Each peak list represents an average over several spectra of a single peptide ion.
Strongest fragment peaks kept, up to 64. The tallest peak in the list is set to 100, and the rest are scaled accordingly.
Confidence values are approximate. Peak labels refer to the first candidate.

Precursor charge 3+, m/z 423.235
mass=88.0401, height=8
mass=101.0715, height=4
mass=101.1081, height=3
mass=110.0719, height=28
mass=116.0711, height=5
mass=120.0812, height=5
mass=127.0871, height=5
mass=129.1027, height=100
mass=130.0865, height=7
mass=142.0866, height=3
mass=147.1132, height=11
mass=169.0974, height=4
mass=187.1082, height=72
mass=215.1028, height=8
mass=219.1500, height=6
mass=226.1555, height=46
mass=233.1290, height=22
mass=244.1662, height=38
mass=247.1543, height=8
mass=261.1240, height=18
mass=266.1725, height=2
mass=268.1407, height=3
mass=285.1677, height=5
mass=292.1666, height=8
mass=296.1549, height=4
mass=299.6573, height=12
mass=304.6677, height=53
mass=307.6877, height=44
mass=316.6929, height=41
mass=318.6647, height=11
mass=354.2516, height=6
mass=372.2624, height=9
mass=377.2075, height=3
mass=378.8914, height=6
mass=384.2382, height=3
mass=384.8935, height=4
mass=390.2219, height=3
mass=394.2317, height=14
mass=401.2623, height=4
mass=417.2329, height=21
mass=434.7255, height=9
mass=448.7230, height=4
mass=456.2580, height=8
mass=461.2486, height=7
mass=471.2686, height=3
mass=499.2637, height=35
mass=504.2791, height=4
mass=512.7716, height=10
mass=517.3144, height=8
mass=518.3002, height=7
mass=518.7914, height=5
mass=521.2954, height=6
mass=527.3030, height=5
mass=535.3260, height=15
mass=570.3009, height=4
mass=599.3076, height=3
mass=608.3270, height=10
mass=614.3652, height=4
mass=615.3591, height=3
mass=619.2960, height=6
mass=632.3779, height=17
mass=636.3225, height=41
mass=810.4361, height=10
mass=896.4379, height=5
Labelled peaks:
ion	m/z
y1 +K	147.1132
y2 +P	244.1662
y3 +K	372.2624
y4 +Y	535.3260
y5 +P	632.3779
y5(2+)	316.6929
y8(2+) +QRH	527.3030
y9(3+) +V	384.8935
b2 +DV	215.1028
b4 +QR	499.2637
b5 +H	636.3225
b5(2+)	318.6647
b7 +PY	896.4379
b7(2+)	448.7230
b8(2+) +K	512.7716
y1-18	129.1027
y1-17	130.0865
y2-18	226.1555
y3-18	354.2516
y4-18	517.3144
y4-17	518.3002
y8-17(2+)	518.7914
b5-17	619.2960
a1	88.0401
a2	187.1082
a4	471.2686
a5	608.3270
precursor-18(3+)	417.2329
int PY-28	233.1290
int PY	261.1240
int QR	285.1677
int YK	292.1666
int VQR	384.2382
int VQRH	521.2954
Q immonium	101.0715
K immonium	101.1081
H immonium	110.0719
Candidates: {"DVQRHPYKPK": 0.99}
Modifications: none
Elemental formula: C57H90N18O15
Theoretical neutral mass: 1266.6833 Da
Matched intensity: 74%
From protein: Large ribosomal subunit protein bL25 (rplY, P68919)
Residues: 76-85

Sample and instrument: Origin (species): Escherichia coli. The experiment used HCD for fragmentation.